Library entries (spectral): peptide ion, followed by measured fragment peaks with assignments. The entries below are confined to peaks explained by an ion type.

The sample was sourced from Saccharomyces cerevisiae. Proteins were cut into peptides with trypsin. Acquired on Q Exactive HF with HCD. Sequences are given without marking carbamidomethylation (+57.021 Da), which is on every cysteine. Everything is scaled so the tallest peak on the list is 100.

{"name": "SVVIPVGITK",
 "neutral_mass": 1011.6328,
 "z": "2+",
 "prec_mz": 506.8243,
 "peak_list": [[826.540, 25, "y8"], [727.472, 26, "y7"], [709.456, 2, "y7-H2O"], [614.388, 100, "y6"], [596.378, 5, "y6-H2O"], [517.334, 5, "y5"], [468.284, 6, "int PVGIT"], [418.266, 17, "y4"], [367.234, 17, "int IPVG"], [361.244, 3, "y3"], [307.697, 12, "y6^2+"], [286.176, 34, "b3"], [272.161, 1, "int GIT"], [270.181, 3, "int VGI"], [268.167, 1, "b3-H2O"], [254.150, 13, "int PVG"], [248.161, 8, "y2"], [230.150, 2, "y2-H2O"], [215.139, 2, "int IT"], [213.160, 7, "int VI"], [211.144, 1, "int IP"], [199.144, 1, "int VV"], [197.129, 5, "int PV"], [187.108, 62, "b2"], [185.165, 19, "int VI-CO"], [183.149, 2, "int IP-CO"], [171.149, 1, "int VV-CO"], [171.113, 1, "int GI"], [169.134, 5, "int PV-CO"], [159.113, 82, "a2"], [157.098, 1, "int VG"], [147.113, 6, "y1"], [143.118, 4, "int GI-CO"], [130.087, 3, "y1-NH3"], [129.102, 13, "y1-H2O"]]}
ID confidence: near certain